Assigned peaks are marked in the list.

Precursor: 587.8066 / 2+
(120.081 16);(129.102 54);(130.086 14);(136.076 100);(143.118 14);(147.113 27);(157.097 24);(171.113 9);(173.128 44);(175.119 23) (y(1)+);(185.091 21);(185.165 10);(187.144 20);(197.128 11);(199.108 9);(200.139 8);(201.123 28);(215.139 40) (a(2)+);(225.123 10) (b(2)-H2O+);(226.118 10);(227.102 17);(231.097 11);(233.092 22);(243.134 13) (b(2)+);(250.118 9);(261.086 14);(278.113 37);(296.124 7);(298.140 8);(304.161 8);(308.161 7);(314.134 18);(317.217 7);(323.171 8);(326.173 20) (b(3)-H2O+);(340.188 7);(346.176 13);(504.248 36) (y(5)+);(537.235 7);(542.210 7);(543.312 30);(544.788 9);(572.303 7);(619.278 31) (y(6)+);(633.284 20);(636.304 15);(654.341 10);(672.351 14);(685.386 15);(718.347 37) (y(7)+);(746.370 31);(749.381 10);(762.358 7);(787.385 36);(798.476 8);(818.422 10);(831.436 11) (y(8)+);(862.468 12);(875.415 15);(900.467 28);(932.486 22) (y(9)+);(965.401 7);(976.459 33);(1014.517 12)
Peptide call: EITIVDASNGR
Estimated probability: 99%
Modifications: none | Elemental formula: C48H83N15O19 | Monoisotopic mass: 1173.5990 Da | Bond coverage: 6 of 10 | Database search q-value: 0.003 | Cleavage: one end was not made by the enzyme

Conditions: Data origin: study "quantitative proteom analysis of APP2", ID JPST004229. Sampled organism(s): Arabidopsis thaliana. Enzyme: trypsin. Fragment spectra were generated by HCD and measured on Orbitrap Exploris 480.